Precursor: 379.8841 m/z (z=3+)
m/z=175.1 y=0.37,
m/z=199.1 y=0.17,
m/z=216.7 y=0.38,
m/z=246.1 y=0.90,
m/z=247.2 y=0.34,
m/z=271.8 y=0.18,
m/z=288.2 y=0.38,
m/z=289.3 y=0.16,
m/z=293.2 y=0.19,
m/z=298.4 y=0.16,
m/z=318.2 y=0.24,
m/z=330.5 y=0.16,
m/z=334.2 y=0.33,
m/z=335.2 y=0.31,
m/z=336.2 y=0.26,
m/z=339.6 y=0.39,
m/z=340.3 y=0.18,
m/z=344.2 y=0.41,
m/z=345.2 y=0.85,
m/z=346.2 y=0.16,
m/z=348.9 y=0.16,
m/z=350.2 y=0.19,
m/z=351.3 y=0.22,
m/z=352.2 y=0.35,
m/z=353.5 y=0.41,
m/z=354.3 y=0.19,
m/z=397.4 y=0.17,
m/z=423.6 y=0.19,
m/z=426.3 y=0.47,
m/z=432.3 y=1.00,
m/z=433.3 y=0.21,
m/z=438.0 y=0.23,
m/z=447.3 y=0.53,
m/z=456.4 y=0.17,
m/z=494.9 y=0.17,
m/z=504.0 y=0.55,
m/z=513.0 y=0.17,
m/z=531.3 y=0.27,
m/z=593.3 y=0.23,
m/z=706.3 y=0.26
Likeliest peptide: ILHVDGASVAR
Estimated probability: 99%
Molecular formula: C49H84N16O15 | Calculated mass: 1136.6302 Da | Precursor mass error: +0.2 ppm | Share of listed intensity explained: 43% | Backbone bonds with an ion: 7 of 10 | Observed mass: 1136.630 Da
Peak annotations:
175.1 → y1
246.1 → y2
345.2 → y3
432.3 → y4
216.7 → y4^2
456.4 → y9^2
513.0 → y10^2
318.2 → b6^2
706.3 → b7
353.5 → b7^2
397.4 → b8^2
271.8 → y6-H2O^2
199.1 → a2
433.3 → y4 13C

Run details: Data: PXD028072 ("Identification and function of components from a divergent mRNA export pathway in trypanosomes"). Derived from Trypanosoma cruzi Dm28c. The protease used was trypsin. Spectra from LTQ Orbitrap XL ETD. Fragment tolerance: 0.5 m/z.